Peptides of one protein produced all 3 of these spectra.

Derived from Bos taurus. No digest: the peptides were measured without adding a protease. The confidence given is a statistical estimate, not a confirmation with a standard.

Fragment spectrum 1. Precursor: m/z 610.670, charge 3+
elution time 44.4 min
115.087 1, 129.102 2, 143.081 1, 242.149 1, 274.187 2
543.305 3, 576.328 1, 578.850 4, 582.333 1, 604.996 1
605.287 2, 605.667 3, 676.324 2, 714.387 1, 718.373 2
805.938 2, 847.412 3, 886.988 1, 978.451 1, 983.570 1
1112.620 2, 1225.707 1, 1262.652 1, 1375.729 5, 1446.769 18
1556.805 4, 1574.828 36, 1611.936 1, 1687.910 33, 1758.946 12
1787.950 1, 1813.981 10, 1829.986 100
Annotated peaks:
274.187: y2 +VR
605.287: y5 +SDE
718.373: y6 +L
847.412: y7 +E
978.451: y8 +M
1262.652: y10 +RK
1375.729: y11 +L
1446.769: y12 +A
1574.828: y13 +Q
1687.910: y14 +I
1758.946: y15 +A
143.081: b2 +AA
983.570: b9
1112.620: b10 +E
1225.707: b11 +L
714.387: b13²⁺ +SD
1556.805: b14 +E
115.087: a2
604.996: p-NH3³⁺
1829.986: p
242.149: internal IQ
Match: AAIQALRKMELSDEVR - near certain, 99%

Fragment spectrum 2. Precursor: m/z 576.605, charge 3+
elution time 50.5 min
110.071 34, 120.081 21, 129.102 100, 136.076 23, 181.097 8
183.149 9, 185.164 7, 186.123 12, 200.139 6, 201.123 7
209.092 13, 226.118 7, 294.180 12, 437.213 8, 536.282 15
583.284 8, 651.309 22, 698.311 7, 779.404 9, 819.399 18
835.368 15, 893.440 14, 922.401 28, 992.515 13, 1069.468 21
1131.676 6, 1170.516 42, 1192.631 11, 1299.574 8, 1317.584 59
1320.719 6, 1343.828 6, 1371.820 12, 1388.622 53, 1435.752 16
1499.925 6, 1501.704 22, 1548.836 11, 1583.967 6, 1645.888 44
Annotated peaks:
583.284: y5
698.311: y6 +D
835.368: y7 +H
922.401: y8 +S
1069.468: y9 +F
1170.516: y10 +T
1317.584: y11 +F
1388.622: y12 +A
1501.704: y13 +L
893.440: b8
1299.574: y11-H2O
209.092: b2-H2O
110.071: H immonium
120.081: F immonium
136.076: Y immonium
Match: EPLAFTFSHDYRGST - near certain, 99%

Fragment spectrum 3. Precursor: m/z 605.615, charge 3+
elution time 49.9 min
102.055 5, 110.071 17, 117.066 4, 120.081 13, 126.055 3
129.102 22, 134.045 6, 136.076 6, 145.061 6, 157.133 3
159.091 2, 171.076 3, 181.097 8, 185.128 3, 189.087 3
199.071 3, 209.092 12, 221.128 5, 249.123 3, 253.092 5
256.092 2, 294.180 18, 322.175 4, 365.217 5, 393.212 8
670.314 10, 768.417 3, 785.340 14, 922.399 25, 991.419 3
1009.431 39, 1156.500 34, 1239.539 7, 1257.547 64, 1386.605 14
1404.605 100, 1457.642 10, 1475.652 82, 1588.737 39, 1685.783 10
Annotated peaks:
670.314: y6
785.340: y7 +D
922.399: y8 +H
1009.431: y9 +S
1156.500: y10 +F
1257.547: y11 +T
1404.605: y12 +F
1475.652: y13 +A
1588.737: y14 +L
1685.783: y15 +P
189.087: y2-H2O
991.419: y9-H2O
1239.539: y11-H2O
1386.605: y12-H2O
1457.642: y13-H2O
209.092: b2-H2O
322.175: b3-H2O
393.212: b4-H2O
102.055: a1
117.066: internal GS-CO
145.061: internal GS
157.133: internal LA-CO
185.128: internal LA
221.128: internal FT-CO
249.123: internal FT
253.092: internal HD
110.071: H immonium
120.081: F immonium
136.076: Y immonium
Match: EPLAFTFSHDYRGSTS - near certain, 99%

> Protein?
Apolipoprotein B (APOB, E1BNR0).